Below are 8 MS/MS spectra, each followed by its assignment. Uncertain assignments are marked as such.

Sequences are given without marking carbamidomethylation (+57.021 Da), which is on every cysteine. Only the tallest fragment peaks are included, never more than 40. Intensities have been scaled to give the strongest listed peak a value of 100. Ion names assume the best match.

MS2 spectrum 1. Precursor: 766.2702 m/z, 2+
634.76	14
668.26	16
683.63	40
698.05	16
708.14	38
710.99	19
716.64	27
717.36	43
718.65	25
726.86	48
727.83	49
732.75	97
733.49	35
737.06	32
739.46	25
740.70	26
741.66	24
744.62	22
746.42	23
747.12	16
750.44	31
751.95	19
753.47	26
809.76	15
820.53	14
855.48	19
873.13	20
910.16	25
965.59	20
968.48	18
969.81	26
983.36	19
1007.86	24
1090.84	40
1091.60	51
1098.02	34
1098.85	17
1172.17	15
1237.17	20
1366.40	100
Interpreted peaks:
p-H3PO4++	717.36
y6	873.13
y9	1172.17
b11	1366.40
Possible sequences:
- VM[Oxidation]LLADS[Phospho]S[Phospho]EDEF	0.90

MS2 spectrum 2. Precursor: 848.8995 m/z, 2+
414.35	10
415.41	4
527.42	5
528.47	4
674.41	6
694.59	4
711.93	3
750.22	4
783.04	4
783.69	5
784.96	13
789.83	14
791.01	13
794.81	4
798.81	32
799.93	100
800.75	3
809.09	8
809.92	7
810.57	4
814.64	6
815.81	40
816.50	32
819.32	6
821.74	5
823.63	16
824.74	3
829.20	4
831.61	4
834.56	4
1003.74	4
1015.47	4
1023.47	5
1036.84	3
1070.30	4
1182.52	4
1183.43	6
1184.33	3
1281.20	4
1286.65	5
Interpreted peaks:
y6	674.41
p-H3PO4++	799.93
b9	1023.47
y12	1286.65
Possible sequences:
- RSS[Phospho]GLISELPSEEGR	0.30
- RS[Phospho]SGLISELPSEEGR	0.25
The site of the modification is ambiguous.

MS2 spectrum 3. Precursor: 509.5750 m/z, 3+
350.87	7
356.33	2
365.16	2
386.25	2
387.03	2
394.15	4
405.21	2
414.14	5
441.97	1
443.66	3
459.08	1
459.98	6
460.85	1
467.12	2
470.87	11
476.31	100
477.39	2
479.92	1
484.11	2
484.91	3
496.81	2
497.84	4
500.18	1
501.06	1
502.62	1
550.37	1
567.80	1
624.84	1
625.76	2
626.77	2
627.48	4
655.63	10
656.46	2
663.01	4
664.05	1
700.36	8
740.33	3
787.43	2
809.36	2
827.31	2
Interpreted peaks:
y6++	350.87
b7-H3PO4++	365.16
y6	700.36
b6	740.33
y7	787.43
b7	827.31
Possible sequences:
- RS[Phospho]SSELSPEVVEK	0.30
- RSS[Phospho]SELSPEVVEK	0.30
- RSSS[Phospho]ELSPEVVEK	0.25
The site of the modification is ambiguous.

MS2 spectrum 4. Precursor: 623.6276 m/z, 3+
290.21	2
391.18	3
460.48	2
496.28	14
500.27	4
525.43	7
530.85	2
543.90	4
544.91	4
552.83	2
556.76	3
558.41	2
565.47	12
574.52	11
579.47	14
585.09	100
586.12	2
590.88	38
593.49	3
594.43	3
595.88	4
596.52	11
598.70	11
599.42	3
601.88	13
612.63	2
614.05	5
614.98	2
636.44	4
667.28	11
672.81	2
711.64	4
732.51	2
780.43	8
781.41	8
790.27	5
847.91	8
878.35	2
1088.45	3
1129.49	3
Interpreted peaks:
y2	290.21
y8++	496.28
y4	500.27
b5	525.43
y9-H3PO4++	530.85
b10++	544.91
b11-H3PO4++	552.83
y10-H3PO4++	574.52
y9++	579.47
p-H3PO4+++	590.88
a6	596.52
b11++	601.88
b12-H3PO4++	636.44
y5	667.28
b7	711.64
b8-H3PO4	780.43
y6	781.41
b14++	790.27
b15++ or y15-H2O++	847.91
b8	878.35
b10	1088.45
Possible sequences:
- RIPSAVSS[Phospho]PLNS[Phospho]PLDR	0.98

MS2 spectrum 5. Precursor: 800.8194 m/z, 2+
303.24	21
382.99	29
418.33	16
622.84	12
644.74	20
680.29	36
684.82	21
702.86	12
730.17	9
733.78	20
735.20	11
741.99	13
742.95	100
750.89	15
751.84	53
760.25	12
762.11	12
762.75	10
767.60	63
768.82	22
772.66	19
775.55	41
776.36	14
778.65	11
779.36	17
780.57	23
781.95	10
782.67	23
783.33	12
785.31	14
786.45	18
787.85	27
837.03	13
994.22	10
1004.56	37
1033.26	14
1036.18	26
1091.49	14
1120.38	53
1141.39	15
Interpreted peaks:
y2	303.24
y3	418.33
y11-H3PO4++	644.74
y5	680.29
b6	735.20
p-H3PO4++	751.84
y6	779.36
y8	1033.26
b9	1036.18
y9	1120.38
Possible sequences:
- LTS[Phospho]VSS[Phospho]SVDFDQR	0.50
- LTS[Phospho]VSSS[Phospho]VDFDQR	0.20
- LT[Phospho]SVSS[Phospho]SVDFDQR	0.10
The site of the modification is ambiguous.

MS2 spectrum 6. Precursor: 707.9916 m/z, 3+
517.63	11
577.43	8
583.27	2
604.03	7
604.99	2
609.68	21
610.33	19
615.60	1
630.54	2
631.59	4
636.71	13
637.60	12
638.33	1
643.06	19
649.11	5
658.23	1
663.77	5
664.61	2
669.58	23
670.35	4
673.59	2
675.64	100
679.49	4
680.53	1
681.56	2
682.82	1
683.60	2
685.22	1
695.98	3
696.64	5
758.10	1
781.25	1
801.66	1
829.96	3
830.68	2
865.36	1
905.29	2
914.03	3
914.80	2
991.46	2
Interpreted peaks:
y9++	517.63
y16+++	577.43
y17+++	609.68
p-H3PO4+++	675.64
y6	679.49
y6 isotope	680.53
y15++	829.96
y17++	914.03
b11-H3PO4	991.46
Possible sequences:
- GGT[Phospho]PAGSTRGS[Phospho]PTRPNPPVR	0.75
- GGT[Phospho]PAGS[Phospho]TRGSPTRPNPPVR	0.05
The site of the modification is ambiguous.

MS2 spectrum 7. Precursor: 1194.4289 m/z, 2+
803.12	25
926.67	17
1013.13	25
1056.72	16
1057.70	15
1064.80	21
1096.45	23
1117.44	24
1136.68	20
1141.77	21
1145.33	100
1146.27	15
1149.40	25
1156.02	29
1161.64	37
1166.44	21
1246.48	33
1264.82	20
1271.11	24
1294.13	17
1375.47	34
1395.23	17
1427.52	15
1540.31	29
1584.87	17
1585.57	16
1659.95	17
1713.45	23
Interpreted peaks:
y8	1013.13
b9	1117.44
p-H3PO4++	1145.33
b10	1246.48
y10	1271.11
b11	1375.47
y14	1713.45
Possible sequences:
- FVEWLQNAEEES[Phospho]ES[Phospho]EGEES	0.35
- FVEWLQNAEEES[Phospho]ESEGEES[Phospho]	0.30
- FVEWLQNAEEESES[Phospho]EGEES[Phospho]	0.20
The site of the modification is ambiguous.

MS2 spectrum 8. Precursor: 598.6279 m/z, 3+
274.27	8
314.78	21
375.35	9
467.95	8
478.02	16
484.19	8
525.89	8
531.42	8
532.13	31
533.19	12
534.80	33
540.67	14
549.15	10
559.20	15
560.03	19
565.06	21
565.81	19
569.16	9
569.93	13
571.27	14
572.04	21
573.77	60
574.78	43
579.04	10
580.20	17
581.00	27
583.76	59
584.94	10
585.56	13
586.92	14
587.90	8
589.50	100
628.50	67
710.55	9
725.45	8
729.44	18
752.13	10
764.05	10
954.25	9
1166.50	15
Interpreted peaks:
y2	274.27
y6++	314.78
b8-H2O++	467.95
b9-H3PO4++	484.19
y5	531.42
b10-H3PO4++	534.80
b5 or y15+++	565.06
b10++	583.76
y6	628.50
b7-H3PO4	725.45
y7	729.44
b14-H2O++	752.13
b10	1166.50
Possible sequences:
- TKS[Phospho]PAEEELTPSAVVR	0.80
- T[Phospho]KSPAEEELTPSAVVR	0.10
The site of the modification is ambiguous.

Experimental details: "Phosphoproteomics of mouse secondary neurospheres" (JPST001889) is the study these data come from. organism=Mus musculus. Proteins extracted from secondary neurospheres, digested, phosphopeptides enriched by HAMMOC (hydroxy acid-modified metal oxide chromatography), label-free nanoLC-MS/MS on LTQ Orbitrap, Mascot search, phosphopeptide peak areas clustered. Protease for the digest: trypsin. Acquisition was done on LTQ Orbitrap. The fragment scans are low resolution (about ±0.5 m/z).